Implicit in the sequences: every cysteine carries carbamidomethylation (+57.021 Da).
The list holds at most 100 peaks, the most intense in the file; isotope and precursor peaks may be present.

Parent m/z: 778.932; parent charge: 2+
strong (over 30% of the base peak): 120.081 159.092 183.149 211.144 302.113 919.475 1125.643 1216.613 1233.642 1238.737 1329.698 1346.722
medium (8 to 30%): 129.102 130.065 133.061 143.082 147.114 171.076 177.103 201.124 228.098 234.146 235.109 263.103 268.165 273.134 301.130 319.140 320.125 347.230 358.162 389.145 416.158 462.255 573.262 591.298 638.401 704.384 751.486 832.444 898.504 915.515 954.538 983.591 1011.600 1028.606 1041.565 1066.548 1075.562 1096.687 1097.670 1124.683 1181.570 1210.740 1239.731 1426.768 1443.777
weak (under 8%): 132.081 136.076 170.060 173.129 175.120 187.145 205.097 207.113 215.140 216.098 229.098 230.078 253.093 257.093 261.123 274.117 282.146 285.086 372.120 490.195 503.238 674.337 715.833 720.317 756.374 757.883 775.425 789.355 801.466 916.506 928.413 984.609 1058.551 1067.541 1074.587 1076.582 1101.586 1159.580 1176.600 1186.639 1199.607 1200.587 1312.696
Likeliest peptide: IPIGTLRPYLNWN 0.98
PTMs: none | Monoisotopic mass: 1555.8511 Da | Protein's organism: Mus musculus | Order not fixed by the main ion series: G4-T5, L6-R7, P8-Y9
Matched peaks: 133.06 [y1], 136.08 [Imm-Y], 159.09 [Imm-W], 183.15 [a2], 187.15 [internal-TL-CO], 211.14 [b2], 215.14 [internal-TL], 261.12 [internal-PY], 268.17 [internal-PIG], 301.13 [y2-H2O], 302.11 [y2-NH3], 319.14 [y2], 416.16 [y3-NH3], 638.40 [internal-PIGTLR], 704.38 [b12-NH3++], 751.49 [b7], 789.36 [y6-NH3], 1011.60 [b9], 1058.55 [y8-NH3], 1075.56 [y8], 1096.69 [a10], 1124.68 [b10], 1159.58 [y9-NH3], 1216.61 [y10-NH3], 1233.64 [y10], 1238.74 [b11], 1239.73 [b11 M+1], 1329.70 [y11-NH3], 1346.72 [y11], 1443.78 [y12]

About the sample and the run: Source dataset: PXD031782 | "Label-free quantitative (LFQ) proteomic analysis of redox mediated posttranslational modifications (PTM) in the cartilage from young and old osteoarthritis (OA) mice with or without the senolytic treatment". Source species: Mus musculus. Sample details: strain: C57BL/6; material: knee joint cartilage; health: osteoarthritis (anterior cruciate ligament transection). The peptides result from digestion with trypsin. The mass spectrometer used for acquisition was Q Exactive HF.